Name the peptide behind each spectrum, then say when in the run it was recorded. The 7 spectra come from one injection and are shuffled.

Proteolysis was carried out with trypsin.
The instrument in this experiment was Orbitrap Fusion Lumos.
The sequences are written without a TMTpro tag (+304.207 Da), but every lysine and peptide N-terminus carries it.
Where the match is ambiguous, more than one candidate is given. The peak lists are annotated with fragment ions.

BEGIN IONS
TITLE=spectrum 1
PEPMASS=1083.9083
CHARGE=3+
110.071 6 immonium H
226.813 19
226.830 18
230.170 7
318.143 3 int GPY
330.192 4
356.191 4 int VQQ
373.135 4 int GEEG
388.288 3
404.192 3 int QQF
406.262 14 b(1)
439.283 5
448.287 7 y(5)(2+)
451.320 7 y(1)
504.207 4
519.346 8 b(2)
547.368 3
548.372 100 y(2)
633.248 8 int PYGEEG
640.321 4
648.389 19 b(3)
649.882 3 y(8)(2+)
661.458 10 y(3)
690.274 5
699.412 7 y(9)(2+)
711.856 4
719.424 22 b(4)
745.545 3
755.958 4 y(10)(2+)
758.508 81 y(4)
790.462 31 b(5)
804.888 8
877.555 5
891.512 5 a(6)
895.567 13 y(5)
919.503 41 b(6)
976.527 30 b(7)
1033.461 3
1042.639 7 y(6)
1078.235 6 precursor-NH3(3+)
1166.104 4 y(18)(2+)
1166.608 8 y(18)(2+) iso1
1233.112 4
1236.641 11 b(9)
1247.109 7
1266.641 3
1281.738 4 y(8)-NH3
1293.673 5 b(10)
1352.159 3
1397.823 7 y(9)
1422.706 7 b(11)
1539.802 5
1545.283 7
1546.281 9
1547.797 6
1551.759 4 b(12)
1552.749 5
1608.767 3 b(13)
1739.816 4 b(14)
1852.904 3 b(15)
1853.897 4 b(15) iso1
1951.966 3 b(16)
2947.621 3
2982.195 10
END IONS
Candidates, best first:
- TIEAAEGPYGEEGMIVQQFHPLPK, 0.99
Recorded at 81.6 min

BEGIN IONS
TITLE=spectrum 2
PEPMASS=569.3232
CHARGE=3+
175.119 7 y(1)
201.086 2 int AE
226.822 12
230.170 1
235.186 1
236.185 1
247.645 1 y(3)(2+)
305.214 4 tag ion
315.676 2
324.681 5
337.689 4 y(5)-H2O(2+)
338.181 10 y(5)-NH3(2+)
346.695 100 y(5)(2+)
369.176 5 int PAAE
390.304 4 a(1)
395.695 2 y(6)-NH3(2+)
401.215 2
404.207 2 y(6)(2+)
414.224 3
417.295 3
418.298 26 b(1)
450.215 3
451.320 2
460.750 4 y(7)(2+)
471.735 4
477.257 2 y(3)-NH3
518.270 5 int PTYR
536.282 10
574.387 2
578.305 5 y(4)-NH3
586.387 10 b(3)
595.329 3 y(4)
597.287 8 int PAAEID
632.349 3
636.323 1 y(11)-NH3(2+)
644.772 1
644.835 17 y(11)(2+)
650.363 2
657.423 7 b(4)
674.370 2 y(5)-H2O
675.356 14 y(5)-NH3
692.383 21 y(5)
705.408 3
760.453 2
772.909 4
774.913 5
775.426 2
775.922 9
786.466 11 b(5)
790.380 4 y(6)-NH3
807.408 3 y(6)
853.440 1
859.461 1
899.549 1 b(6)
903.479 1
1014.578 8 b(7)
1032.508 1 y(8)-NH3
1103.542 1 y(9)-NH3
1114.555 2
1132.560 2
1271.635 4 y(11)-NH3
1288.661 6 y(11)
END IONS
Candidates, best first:
- LPAAEIDPTYRR, 0.99
Recorded at 57.7 min

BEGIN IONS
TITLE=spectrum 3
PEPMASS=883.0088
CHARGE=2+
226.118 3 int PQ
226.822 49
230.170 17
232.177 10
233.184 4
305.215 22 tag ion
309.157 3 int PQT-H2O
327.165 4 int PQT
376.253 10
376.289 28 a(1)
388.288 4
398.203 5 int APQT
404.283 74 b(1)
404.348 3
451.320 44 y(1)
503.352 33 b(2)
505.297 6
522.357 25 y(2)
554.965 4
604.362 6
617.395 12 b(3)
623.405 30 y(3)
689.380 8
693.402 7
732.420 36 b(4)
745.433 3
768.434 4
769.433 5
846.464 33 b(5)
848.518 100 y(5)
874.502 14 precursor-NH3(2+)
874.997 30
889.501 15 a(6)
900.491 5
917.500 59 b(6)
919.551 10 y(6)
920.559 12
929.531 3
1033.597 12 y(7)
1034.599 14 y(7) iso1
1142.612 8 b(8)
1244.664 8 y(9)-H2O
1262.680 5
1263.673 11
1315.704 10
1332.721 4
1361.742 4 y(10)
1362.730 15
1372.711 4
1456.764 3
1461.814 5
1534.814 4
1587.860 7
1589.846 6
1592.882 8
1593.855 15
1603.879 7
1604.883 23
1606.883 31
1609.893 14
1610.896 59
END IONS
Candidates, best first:
- VVNDNAPQTAK, 0.99
Recorded at 44.4 min

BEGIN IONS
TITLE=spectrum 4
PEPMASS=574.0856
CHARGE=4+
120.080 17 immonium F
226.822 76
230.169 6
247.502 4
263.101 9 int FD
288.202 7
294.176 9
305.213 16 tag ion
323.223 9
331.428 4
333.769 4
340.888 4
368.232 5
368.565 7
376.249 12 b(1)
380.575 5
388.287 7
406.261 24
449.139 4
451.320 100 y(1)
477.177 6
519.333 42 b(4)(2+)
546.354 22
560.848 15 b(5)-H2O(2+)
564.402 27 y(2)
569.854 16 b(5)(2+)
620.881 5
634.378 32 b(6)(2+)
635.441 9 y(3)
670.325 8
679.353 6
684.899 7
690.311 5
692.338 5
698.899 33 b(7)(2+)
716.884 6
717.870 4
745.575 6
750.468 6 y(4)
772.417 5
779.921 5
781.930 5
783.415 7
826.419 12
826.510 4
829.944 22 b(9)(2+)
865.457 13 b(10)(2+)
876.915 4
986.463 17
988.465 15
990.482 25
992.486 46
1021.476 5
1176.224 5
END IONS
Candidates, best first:
- AQTKTEEFDAIK, 0.99
Recorded at 60.1 min

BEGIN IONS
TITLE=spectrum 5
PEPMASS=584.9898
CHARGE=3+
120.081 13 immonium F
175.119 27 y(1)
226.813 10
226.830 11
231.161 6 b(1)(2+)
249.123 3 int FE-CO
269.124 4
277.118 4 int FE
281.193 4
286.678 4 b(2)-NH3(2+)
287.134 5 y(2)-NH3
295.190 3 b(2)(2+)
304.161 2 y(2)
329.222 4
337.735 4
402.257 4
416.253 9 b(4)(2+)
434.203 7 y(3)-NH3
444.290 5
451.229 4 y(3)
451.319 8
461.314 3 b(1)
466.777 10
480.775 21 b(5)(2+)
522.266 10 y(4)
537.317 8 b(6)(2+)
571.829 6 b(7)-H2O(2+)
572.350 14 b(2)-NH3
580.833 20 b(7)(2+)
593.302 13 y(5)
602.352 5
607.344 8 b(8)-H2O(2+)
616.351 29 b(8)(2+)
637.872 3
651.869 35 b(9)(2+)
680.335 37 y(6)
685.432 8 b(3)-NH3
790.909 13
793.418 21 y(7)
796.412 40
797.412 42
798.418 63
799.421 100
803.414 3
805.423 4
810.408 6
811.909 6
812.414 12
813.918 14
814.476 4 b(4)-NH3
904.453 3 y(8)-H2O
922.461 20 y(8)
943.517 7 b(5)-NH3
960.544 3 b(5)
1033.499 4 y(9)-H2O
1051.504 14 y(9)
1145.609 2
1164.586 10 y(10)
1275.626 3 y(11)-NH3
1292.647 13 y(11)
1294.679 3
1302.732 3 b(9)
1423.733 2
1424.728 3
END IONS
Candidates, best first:
- RQIEEISAAFER, 0.99
Recorded at 65.8 min

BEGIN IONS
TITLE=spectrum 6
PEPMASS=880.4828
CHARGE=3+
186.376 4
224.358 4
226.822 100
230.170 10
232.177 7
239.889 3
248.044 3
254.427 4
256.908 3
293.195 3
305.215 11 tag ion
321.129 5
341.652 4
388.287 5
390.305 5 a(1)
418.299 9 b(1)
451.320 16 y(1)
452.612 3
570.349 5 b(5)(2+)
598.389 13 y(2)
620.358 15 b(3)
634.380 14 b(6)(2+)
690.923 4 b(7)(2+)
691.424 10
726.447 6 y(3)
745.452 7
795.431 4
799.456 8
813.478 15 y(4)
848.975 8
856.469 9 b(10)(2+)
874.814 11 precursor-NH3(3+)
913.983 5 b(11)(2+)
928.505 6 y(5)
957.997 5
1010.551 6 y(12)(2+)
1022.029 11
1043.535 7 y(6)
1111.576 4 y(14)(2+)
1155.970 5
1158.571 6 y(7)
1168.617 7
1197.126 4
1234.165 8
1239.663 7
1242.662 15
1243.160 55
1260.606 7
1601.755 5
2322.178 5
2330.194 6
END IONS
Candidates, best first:
- LSDKSQLTDDDSQFK, 0.99
Recorded at 61.1 min

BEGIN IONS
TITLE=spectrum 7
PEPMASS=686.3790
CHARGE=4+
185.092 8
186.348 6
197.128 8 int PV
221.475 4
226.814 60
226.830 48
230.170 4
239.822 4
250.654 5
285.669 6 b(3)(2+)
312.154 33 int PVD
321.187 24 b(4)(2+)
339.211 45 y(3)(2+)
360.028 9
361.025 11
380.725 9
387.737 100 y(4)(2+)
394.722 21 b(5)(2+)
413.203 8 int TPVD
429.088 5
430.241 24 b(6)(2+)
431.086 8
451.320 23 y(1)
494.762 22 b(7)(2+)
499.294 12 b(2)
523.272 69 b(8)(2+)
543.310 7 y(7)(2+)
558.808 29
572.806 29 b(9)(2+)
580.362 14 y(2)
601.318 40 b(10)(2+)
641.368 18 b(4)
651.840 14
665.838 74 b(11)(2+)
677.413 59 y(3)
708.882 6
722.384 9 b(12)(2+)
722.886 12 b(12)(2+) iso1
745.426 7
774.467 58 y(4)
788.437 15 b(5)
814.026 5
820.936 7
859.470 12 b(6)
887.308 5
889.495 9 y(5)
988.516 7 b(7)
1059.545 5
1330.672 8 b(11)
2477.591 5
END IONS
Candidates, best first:
- GHAAFAEGVGEILTPVDPPEK, 0.99
Recorded at 77.6 min